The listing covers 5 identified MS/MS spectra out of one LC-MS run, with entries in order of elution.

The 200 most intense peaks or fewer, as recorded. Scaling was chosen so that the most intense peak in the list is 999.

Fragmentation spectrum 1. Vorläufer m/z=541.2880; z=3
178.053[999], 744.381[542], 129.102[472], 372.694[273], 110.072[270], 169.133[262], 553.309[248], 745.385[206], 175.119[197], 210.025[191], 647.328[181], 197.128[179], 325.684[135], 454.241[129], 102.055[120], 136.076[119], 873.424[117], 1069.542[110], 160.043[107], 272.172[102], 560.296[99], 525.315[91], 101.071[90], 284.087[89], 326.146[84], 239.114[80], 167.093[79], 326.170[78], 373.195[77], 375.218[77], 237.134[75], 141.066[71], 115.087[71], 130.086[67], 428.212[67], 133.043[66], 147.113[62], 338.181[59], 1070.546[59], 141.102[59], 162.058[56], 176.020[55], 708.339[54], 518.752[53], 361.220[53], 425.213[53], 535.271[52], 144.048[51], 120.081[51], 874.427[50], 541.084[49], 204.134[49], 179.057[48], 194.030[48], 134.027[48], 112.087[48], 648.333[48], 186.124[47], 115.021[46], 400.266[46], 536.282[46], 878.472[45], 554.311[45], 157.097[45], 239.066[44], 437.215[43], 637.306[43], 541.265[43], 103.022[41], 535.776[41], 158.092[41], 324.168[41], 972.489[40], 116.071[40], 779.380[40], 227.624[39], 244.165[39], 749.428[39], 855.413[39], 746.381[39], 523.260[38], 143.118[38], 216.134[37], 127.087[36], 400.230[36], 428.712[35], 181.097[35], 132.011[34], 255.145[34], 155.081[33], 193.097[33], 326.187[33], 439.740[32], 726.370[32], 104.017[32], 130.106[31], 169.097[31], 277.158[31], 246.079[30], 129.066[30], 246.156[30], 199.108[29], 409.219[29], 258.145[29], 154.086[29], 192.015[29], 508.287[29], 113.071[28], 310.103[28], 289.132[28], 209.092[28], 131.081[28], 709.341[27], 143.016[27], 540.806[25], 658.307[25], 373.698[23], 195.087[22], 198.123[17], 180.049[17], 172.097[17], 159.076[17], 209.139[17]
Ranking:
- KSTHVPVEPSC[Carbamidomethyl]KPR	secure
Mass error: +1.0 ppm
Source protein: GON domain-containing protein (A0A1I8G1P9)
Residues: 2500-2513
Annotation: 175.12 y1 | 272.17 y2 | 400.27 y3 | 560.30 y4 | 647.33 y5 | 324.17 y5²⁺ | 744.38 y6 | 372.69 y6²⁺ | 873.42 y7 | 437.22 y7²⁺ | 972.49 y8 | 1069.54 y9 | 535.27 y9²⁺ | 216.13 b2 | 454.24 b4 | 227.62 b4²⁺ | 553.31 b5 | 277.16 b5²⁺ | 325.68 b6²⁺ | 749.43 b7 | 375.22 b7²⁺ | 878.47 b8 | 439.74 b8²⁺ | 158.09 y1-NH3 | 255.15 y2-NH3 | 726.37 y6-H2O | 855.41 y7-H2O | 428.21 y7-H2O²⁺ | 198.12 b2-H2O | 199.11 b2-NH3 | 536.28 b5-NH3 | 525.32 a5 | 326.15 internal STH | 326.17 internal PVE | 338.18 internal THV | 425.21 internal STHV | 102.06 Imm-E | 110.07 Imm-H | 112.09 Imm-R-NH3 | 133.04 Imm-C(cam) | 326.19 b6²⁺ M+1 | 373.20 y6²⁺ M+1 | 373.70 y6²⁺ M+2 | 428.71 y7-H2O²⁺ M+1 | 535.78 y9²⁺ M+1 | 554.31 b5 M+1 | 648.33 y5 M+1 | 745.39 y6 M+1 | 874.43 y7 M+1 | 1070.55 y9 M+1

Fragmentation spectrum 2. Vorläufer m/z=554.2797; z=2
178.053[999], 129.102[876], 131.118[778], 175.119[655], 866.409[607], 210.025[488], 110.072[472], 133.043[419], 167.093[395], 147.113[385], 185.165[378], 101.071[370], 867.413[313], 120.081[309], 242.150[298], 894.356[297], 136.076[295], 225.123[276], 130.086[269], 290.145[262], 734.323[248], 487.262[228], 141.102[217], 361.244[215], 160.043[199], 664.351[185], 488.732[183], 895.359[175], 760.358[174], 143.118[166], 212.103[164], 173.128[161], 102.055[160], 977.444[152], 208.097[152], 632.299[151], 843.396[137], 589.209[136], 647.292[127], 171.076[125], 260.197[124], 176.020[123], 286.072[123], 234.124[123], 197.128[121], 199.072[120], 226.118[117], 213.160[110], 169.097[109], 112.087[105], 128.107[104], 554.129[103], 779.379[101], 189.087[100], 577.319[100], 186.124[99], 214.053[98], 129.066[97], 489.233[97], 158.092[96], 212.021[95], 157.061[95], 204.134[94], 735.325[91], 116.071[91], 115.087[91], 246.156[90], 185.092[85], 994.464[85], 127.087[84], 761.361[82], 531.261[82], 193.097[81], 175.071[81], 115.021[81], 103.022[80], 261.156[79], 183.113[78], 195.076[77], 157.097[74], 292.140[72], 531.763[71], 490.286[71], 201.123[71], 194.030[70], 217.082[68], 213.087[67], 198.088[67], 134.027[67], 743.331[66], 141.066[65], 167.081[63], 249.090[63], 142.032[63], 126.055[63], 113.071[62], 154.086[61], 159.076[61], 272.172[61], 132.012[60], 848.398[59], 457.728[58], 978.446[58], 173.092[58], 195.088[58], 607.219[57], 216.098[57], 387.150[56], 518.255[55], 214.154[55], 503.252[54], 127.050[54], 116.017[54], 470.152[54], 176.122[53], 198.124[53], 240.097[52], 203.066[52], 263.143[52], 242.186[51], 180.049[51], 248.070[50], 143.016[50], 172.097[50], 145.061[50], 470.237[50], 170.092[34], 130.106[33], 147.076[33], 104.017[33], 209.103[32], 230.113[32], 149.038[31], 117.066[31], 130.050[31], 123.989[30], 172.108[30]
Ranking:
- IQSDSSETIK	secure
Mass error: -0.6 ppm
Annotation: 147.11 y1 | 260.20 y2 | 361.24 y3 | 490.29 y4 | 577.32 y5 | 664.35 y6 | 779.38 y7 | 866.41 y8 | 994.46 y9 | 242.15 b2 | 129.10 y1-H2O | 130.09 y1-NH3 | 242.19 y2-H2O | 848.40 y8-H2O | 977.44 y9-NH3 | 488.73 y9-H2O²⁺ | 225.12 b2-NH3 | 214.15 a2 | 101.07 Imm-Q | 102.06 Imm-E | 130.11 y1-H2O M+1 | 489.23 y9-H2O²⁺ M+1 | 867.41 y8 M+1 | 978.45 y9-NH3 M+1

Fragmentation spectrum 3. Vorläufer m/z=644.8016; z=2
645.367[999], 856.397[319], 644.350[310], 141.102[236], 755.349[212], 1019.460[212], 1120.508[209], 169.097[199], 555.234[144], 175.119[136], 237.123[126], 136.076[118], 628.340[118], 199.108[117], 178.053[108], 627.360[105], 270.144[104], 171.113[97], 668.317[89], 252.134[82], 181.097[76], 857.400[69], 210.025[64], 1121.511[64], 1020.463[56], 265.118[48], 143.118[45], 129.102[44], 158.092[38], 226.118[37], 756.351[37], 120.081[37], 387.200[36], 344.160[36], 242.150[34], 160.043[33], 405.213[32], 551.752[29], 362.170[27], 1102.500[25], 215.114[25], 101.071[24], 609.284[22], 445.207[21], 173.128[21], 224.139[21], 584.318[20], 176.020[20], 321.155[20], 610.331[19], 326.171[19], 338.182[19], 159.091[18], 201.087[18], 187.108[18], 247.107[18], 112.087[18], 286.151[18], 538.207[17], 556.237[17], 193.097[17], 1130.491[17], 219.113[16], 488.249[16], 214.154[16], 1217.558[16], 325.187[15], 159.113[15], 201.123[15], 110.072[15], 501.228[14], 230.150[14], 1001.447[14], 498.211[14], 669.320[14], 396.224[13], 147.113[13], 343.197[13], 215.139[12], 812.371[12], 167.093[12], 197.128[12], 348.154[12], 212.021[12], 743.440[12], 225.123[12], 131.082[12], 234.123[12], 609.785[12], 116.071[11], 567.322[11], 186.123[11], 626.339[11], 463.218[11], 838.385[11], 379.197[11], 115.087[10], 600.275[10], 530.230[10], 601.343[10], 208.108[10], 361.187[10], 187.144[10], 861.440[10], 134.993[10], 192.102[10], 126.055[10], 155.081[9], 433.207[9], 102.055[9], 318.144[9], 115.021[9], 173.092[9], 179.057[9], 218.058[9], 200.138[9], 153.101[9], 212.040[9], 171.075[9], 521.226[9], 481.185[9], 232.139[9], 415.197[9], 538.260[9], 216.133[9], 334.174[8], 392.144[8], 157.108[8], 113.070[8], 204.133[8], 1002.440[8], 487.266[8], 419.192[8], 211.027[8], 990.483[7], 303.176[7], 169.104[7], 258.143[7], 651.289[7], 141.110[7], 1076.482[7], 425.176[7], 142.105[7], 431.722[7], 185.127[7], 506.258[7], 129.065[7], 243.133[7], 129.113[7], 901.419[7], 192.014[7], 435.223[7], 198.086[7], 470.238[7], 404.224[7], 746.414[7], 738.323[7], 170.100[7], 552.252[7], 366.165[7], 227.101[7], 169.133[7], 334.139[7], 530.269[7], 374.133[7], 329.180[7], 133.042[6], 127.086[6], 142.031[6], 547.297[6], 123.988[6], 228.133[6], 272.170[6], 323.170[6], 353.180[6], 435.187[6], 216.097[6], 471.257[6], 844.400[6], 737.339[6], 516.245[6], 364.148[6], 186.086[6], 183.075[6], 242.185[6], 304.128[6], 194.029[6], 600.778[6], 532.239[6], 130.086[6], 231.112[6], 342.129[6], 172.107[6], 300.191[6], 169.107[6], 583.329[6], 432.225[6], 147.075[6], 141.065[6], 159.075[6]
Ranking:
- APTYTSLGC[Carbamidomethyl]YR	secure
Mass error: -2.4 ppm
Source protein: WSC domain-containing protein (BOX15_Mlig032065g1, A0A267G580)
Residues: 26-36
Annotation: 175.12 y1 | 338.18 y2 | 498.21 y3 | 555.23 y4 | 668.32 y5 | 755.35 y6 | 856.40 y7 | 1019.46 y8 | 1120.51 y9 | 1217.56 y10 | 609.28 y10²⁺ | 169.10 b2 | 270.14 b3 | 433.21 b4 | 157.11 y1-H2O | 158.09 y1-NH3 | 321.16 y2-NH3 | 481.19 y3-NH3 | 538.21 y4-NH3 | 651.29 y5-NH3 | 737.34 y6-H2O | 738.32 y6-NH3 | 838.39 y7-H2O | 1001.45 y8-H2O | 501.23 y8-H2O²⁺ | 1102.50 y9-H2O | 551.75 y9-H2O²⁺ | 600.28 y10-H2O²⁺ | 252.13 b3-H2O | 415.20 b4-H2O | 516.25 b5-H2O | 141.10 a2 | 242.15 a3 | 405.21 a4 | 143.12 internal LG-CO | 171.11 internal LG | 173.13 internal SL-CO | 181.10 internal PT-H2O | 199.11 internal PT | 201.12 internal SL | 218.06 internal GC[Carbamidomethyl] | 237.12 internal TY-CO | 247.11 internal TY-H2O | 258.14 internal SLG | 265.12 internal TY | 344.16 internal PTY-H2O | 348.15 internal TYT-H2O | 362.17 internal PTY | 366.17 internal TYT | 463.22 internal PTYT | 112.09 Imm-R-NH3 | 129.11 Imm-R | 133.04 Imm-C(cam) | 136.08 Imm-Y | 142.11 a2 M+1 | 552.25 y9-H2O²⁺ M+1 | 556.24 y4 M+1 | 600.78 y10-H2O²⁺ M+1 | 609.79 y10²⁺ M+1 | 669.32 y5 M+1 | 756.35 y6 M+1 | 857.40 y7 M+1 | 1020.46 y8 M+1 | 1121.51 y9 M+1

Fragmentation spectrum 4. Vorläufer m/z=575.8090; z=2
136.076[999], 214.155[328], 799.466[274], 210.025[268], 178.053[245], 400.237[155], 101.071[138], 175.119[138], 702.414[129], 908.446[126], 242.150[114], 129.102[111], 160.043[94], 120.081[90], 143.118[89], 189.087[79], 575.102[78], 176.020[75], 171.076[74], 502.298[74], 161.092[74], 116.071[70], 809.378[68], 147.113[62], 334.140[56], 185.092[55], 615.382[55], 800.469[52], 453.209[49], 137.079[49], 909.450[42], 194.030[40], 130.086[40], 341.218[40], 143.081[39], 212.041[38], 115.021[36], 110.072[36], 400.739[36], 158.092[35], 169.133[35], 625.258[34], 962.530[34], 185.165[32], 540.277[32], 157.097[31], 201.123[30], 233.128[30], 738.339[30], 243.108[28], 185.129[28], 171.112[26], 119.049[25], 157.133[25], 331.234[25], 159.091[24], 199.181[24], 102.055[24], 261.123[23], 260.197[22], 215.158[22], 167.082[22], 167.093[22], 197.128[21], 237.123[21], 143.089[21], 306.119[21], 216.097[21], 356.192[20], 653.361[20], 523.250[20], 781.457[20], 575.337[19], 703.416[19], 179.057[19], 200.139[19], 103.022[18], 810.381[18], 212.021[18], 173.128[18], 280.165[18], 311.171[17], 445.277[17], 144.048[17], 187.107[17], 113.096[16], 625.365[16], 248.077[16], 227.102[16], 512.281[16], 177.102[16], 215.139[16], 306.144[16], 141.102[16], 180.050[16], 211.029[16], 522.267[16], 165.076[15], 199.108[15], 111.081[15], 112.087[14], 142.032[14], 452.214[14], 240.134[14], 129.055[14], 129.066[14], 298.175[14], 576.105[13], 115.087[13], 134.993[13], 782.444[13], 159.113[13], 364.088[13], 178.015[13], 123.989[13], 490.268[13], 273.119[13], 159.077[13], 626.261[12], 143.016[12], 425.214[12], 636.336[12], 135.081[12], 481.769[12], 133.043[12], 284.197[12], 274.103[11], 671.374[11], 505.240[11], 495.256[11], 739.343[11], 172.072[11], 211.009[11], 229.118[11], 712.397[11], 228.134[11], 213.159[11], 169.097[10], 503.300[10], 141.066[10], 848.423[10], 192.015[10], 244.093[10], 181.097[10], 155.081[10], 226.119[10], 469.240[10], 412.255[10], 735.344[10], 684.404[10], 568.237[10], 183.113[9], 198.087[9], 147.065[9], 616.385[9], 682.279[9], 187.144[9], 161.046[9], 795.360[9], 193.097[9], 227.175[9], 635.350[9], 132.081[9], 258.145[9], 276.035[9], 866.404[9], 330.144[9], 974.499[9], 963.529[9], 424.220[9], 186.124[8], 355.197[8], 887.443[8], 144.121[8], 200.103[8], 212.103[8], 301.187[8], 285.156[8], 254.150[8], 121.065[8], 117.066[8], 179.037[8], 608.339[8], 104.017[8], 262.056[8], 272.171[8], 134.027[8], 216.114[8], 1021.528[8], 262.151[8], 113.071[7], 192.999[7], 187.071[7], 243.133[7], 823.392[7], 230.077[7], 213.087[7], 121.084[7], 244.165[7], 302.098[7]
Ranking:
- STYPSIGNALK	secure
Mass error: +0.4 ppm
Annotation: 147.11 y1 | 260.20 y2 | 331.23 y3 | 445.28 y4 | 502.30 y5 | 615.38 y6 | 702.41 y7 | 799.47 y8 | 400.24 y8²⁺ | 962.53 y9 | 481.77 y9²⁺ | 189.09 b2 | 129.10 y1-H2O | 130.09 y1-NH3 | 684.40 y7-H2O | 781.46 y8-H2O | 782.44 y8-NH3 | 171.08 b2-H2O | 334.14 b3-H2O | 161.09 a2 | 240.13 internal SIG-H2O | 243.11 internal GNA | 258.15 internal SIG | 280.17 internal PSI-H2O | 285.16 internal IGN | 298.18 internal PSI | 355.20 internal PSIG | 356.19 internal IGNA | 469.24 internal PSIGN | 540.28 internal PSIGNA | 136.08 Imm-Y | 137.08 Imm-Y M+1 | 400.74 y8²⁺ M+1 | 503.30 y5 M+1 | 616.39 y6 M+1 | 703.42 y7 M+1 | 800.47 y8 M+1 | 963.53 y9 M+1

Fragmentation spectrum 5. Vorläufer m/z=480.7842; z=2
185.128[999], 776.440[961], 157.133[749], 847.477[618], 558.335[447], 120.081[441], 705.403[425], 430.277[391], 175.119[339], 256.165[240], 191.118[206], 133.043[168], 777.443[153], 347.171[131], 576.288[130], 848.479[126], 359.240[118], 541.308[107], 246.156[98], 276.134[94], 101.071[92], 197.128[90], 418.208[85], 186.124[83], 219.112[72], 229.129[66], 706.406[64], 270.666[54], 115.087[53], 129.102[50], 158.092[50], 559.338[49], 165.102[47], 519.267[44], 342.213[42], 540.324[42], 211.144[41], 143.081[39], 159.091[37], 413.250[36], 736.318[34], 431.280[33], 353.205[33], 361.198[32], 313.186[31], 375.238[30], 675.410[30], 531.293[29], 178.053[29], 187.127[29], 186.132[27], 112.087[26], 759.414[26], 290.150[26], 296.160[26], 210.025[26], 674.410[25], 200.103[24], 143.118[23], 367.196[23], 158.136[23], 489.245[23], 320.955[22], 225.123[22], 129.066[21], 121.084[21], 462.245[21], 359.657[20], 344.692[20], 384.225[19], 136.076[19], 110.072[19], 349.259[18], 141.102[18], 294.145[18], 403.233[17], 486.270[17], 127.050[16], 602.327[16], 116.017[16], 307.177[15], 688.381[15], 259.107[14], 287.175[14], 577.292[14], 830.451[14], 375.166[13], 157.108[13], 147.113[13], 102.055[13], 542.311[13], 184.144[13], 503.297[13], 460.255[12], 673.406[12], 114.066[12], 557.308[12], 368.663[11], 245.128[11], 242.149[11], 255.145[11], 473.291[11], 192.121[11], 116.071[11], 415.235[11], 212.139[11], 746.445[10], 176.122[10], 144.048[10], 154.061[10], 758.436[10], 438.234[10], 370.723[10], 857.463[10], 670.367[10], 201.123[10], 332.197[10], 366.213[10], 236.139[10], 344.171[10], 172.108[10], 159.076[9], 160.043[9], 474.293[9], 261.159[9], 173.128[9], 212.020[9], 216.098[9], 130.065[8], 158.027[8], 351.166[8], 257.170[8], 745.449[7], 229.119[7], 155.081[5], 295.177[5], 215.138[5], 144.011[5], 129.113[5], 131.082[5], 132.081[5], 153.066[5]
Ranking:
- IAAFQALAR	secure
Mass error: -1.5 ppm
Annotation: 175.12 y1 | 246.16 y2 | 359.24 y3 | 430.28 y4 | 558.34 y5 | 705.40 y6 | 353.21 y6²⁺ | 776.44 y7 | 847.48 y8 | 185.13 b2 | 256.17 b3 | 403.23 b4 | 531.29 b5 | 602.33 b6 | 157.11 y1-H2O | 158.09 y1-NH3 | 229.13 y2-NH3 | 342.21 y3-NH3 | 413.25 y4-NH3 | 541.31 y5-NH3 | 688.38 y6-NH3 | 344.69 y6-NH3²⁺ | 759.41 y7-NH3 | 830.45 y8-NH3 | 157.13 a2 | 375.24 a4 | 503.30 a5 | 115.09 internal AA-CO | 143.08 internal AA | 172.11 internal QA-CO | 191.12 internal AF-CO | 200.10 internal QA | 219.11 internal AF | 276.13 internal FQ | 290.15 internal AAF | 313.19 internal QAL | 347.17 internal AFQ | 384.23 internal QALA | 418.21 internal AAFQ | 460.26 internal FQAL | 101.07 Imm-Q | 112.09 Imm-R-NH3 | 120.08 Imm-F | 129.11 Imm-R | 121.08 Imm-F M+1 | 158.14 a2 M+1 | 176.12 y1 M+1 | 186.13 b2 M+1 | 192.12 internal AF-CO M+1 | 257.17 b3 M+1 | 431.28 y4 M+1 | 542.31 y5-NH3 M+1 | 559.34 y5 M+1 | 706.41 y6 M+1 | 777.44 y7 M+1 | 848.48 y8 M+1

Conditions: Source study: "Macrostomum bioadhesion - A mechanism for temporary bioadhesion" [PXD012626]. In terms of species, the sample is from Macrostomum lignano. The study identifies the proteins behind temporary adhesion in the flatworm Macrostomum lignano. Adhesive footprints from intact and tail-amputated worms, deglycosylated tail tissue, and lectin PNA pull-downs with blocked-lectin controls were analysed by LC-MS/MS after digestion with different proteases. Sample details: strain: DV1; material: adhesive footprints. The protease here was trypsin. Spectra were recorded on Q Exactive using HCD fragmentation.